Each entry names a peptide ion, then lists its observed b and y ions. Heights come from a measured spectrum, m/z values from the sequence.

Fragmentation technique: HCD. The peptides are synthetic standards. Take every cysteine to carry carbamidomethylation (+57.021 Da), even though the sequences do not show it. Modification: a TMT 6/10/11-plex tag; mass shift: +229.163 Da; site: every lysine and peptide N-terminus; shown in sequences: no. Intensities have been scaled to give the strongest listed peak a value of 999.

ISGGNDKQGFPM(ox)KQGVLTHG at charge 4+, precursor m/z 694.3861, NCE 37
213.098	999	y(2)
314.146	323	y(3)
343.254	182	b(1)
427.230	91	y(4)
430.286	50	b(2)
487.308	20	b(3)
526.298	20	y(5)
544.329	40	b(4)
565.832	192	b(7)^2
583.320	50	y(6)
629.861	161	b(8)^2
656.866	40	y(10)^2
658.372	414	b(5)
668.048	50	y(14)^3
688.722	91	b(13)^3
730.400	30	y(11)^2
731.408	121	b(14)^3
731.906	394	b(10)^2
750.415	151	b(15)^3
773.399	252	b(6)
780.433	20	b(11)^2
783.438	232	b(16)^3
811.430	20	y(19)^3
821.133	151	b(17)^3
854.815	91	b(18)^3

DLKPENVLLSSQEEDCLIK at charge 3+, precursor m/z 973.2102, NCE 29
345.197	110	b(1)
376.276	919	y(1)
408.273	100	b(3)^2
458.281	80	b(2)
489.360	370	y(2)
521.321	160	b(5)^2
578.342	410	b(6)^2
602.444	210	y(3)
627.877	799	b(7)^2
684.419	999	b(8)^2
740.961	629	b(9)^2
762.474	340	y(4)
784.477	250	b(10)^2
815.539	210	b(3)
827.993	50	b(11)^2
877.501	210	y(5)
892.022	100	b(12)^2
956.543	160	b(13)^2
1006.544	300	y(6)
1021.065	50	b(14)^2
1078.578	110	b(15)^2
1135.587	240	y(7)
1155.677	60	b(6)
1158.593	70	b(16)^2
1215.135	50	b(17)^2
1254.746	90	b(7)
1263.645	90	y(8)
1271.677	60	b(18)^2
1350.677	160	y(9)
1367.830	130	b(8)
1437.709	250	y(10)
1480.914	110	b(9)
1550.793	140	y(11)

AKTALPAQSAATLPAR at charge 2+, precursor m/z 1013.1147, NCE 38
175.119	699	y(1)
301.207	290	b(1)
343.209	450	y(3)
456.293	190	y(4)
557.341	100	y(5)
620.395	450	b(8)^2
628.378	220	y(6)
658.465	430	b(2)
663.911	370	b(9)^2
699.429	330	b(10)^2
734.948	170	b(11)^2
759.513	569	b(3)
830.550	679	b(4)
863.015	90	y(15)^2
914.505	190	y(9)
943.634	799	b(5)
985.543	100	y(10)
1082.595	999	y(11)
1111.724	110	b(7)
1195.679	170	y(12)
1239.782	90	b(8)
1266.716	240	y(13)
1367.764	230	y(14)
1468.889	80	b(11)
1569.937	60	b(12)

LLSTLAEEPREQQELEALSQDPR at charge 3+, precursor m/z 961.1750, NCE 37
175.119	110	y(1)
272.172	999	y(2)
343.254	100	b(1)
456.338	60	b(2)
543.370	30	b(3)
644.418	40	b(4)
757.502	40	b(5)
786.410	10	y(7)
828.539	30	b(6)
898.450	30	y(15)^2
927.494	20	b(14)^2
957.582	40	b(7)
984.036	10	b(15)^2
1048.557	40	b(16)^2
1084.076	30	b(17)^2
1086.624	60	b(8)
1140.618	20	b(18)^2
1305.677	90	b(21)^2

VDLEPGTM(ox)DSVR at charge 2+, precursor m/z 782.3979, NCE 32
175.119	230	y(1)
274.187	40	y(2)
329.239	200	b(1)
361.219	490	y(3)
444.266	629	b(2)
476.246	40	y(4)
557.350	210	b(3)
618.282	30	y(11)^2
686.392	999	b(4)
840.466	60	b(6)
878.404	180	y(8)
941.514	80	b(7)
1007.446	30	y(9)
1088.550	10	b(8)
1120.530	90	y(10)
1203.576	40	b(9)
1235.557	60	y(11)
1290.609	10	b(10)
1389.677	20	b(11)

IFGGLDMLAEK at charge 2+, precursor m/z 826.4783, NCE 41
343.254	979	b(1)
376.276	709	y(1)
490.323	310	b(2)
505.318	350	y(2)
547.344	190	b(3)
576.355	500	y(3)
604.366	290	b(4)
689.440	320	y(4)
717.450	130	b(5)
820.480	330	y(5)
832.477	999	b(6)
935.507	190	y(6)
963.517	360	b(7)
1048.591	120	y(7)
1076.601	210	b(8)
1105.612	60	y(8)
1147.638	110	b(9)
1162.634	140	y(9)
1276.681	70	b(10)
1309.702	190	y(10)

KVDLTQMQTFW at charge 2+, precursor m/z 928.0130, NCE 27
205.097	100	y(1)
352.166	140	y(2)
453.213	30	y(3)
508.331	20	b(5)^2
572.361	130	b(6)^2
581.272	30	y(4)
587.428	40	b(1)
637.881	220	b(7)^2
686.497	30	b(2)
701.910	709	b(8)^2
712.312	20	y(5)
752.434	999	b(9)^2
801.523	120	b(3)
825.968	450	b(10)^2
914.608	40	b(4)
1015.655	40	b(5)
1143.714	60	b(6)
1274.754	60	b(7)
1402.813	50	b(8)
1503.860	20	b(9)

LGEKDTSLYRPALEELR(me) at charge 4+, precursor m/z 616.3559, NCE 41
189.135	669	y(1)
302.219	999	y(2)
343.254	140	b(1)
400.276	60	b(2)
421.243	60	y(7)^2
431.261	160	y(3)
443.792	60	b(4)^2
499.293	30	y(8)^2
501.305	500	b(5)^2
529.318	110	b(3)
541.315	120	b(10)^3
551.829	120	b(6)^2
560.304	120	y(4)
595.345	529	b(7)^2
597.345	80	b(12)^3
635.040	50	b(13)^3
637.367	40	y(10)^2
645.368	40	y(14)^3
651.887	360	b(8)^2
673.388	120	y(5)
678.054	200	b(14)^3
680.883	50	y(11)^2
707.390	120	y(16)^3
721.068	270	b(15)^3
731.407	460	y(12)^2
733.419	180	b(9)^2
744.425	170	y(6)
758.763	50	b(16)^3
788.920	90	y(13)^2
811.469	60	b(10)^2
841.478	739	y(7)
967.549	40	y(14)^2

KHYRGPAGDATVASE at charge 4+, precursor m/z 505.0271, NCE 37
148.060	793	y(1)
235.092	717	y(2)
294.218	33	b(1)^2
306.130	43	y(3)
362.747	22	b(2)^2
442.600	11	b(8)^3
444.279	11	b(3)^2
480.942	999	b(9)^3
504.621	445	b(10)^3
522.329	43	b(4)^2
538.304	695	b(11)^3
550.840	22	b(5)^2
571.326	65	b(12)^3
587.428	22	b(1)
595.005	22	b(13)^3
634.885	11	b(7)^2
663.396	22	b(8)^2
720.909	640	b(9)^2
756.428	380	b(10)^2
806.952	489	b(11)^2
856.486	54	b(12)^2

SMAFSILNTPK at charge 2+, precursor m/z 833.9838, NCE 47
317.202	919	b(1)
376.276	330	y(1)
448.243	809	b(2)
473.328	839	y(2)
519.280	999	b(3)
574.376	70	y(3)
666.348	659	b(4)
688.419	40	y(4)
753.380	689	b(5)
801.503	20	y(5)
866.464	100	b(6)
979.548	40	b(7)
1093.591	40	b(8)

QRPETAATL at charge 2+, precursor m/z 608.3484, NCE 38
132.102	239	y(1)
233.150	815	y(2)
304.187	43	y(3)
358.229	141	b(1)
370.716	423	b(4)^2
375.224	87	y(4)
421.240	337	b(5)^2
456.759	597	b(6)^2
492.277	999	b(7)^2
514.330	185	b(2)
542.801	803	b(8)^2
702.367	65	y(7)
740.425	87	b(4)
841.473	109	b(5)
858.468	54	y(8)
912.510	217	b(6)
983.547	337	b(7)
1084.595	65	b(8)